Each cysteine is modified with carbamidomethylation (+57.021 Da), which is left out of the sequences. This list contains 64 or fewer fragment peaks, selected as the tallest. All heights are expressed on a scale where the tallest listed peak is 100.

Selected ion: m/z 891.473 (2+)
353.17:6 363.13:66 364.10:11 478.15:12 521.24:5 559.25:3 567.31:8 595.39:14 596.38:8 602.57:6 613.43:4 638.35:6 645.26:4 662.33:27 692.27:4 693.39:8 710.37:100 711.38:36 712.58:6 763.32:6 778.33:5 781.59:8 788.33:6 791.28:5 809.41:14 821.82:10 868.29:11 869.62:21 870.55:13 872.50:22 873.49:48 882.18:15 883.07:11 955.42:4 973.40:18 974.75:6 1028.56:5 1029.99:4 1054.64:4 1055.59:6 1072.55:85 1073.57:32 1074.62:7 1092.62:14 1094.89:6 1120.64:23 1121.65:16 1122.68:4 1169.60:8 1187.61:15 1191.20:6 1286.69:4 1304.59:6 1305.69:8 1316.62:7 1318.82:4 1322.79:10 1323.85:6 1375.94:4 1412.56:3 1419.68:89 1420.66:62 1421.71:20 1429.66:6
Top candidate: (+26.02)-IGRIEDVTPIPSDSTR (90%)
Share of listed intensity explained: 74%; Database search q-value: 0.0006; Taxon: Homo sapiens; Observed mass: 1780.931 Da
Ion assignments:
mz,ion
353.17,b3
363.13,y3
364.10,y3 isotope
478.15,y4
567.31,a5
595.39,b5
645.26,y6-NH3
662.33,y6
692.27,b6-H2O
693.39,b6-NH3
710.37,b6
711.38,b6 isotope
781.59,a7
809.41,b7
821.82,y15++
872.50,y8
955.42,y9-H2O
973.40,y9
1054.64,y10-H2O
1055.59,y10-NH3
1072.55,y10
1073.57,y10 isotope
1092.62,a10
1120.64,b10
1121.65,b10 isotope
1169.60,y11-H2O
1187.61,y11
1286.69,b12-H2O
1304.59,b12
1316.62,y12
1419.68,b13
1420.66,b13 isotope
1429.66,y13

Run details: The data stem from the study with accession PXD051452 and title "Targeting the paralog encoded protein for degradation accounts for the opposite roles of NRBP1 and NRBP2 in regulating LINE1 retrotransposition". Organism of origin: Homo sapiens. Sample details: strain: MCF-7; material: cells; extract: immunoprecipitate, in-gel trypsin digest. For digestion, trypsin was used. Expect fragment mass errors of up to 0.5 m/z.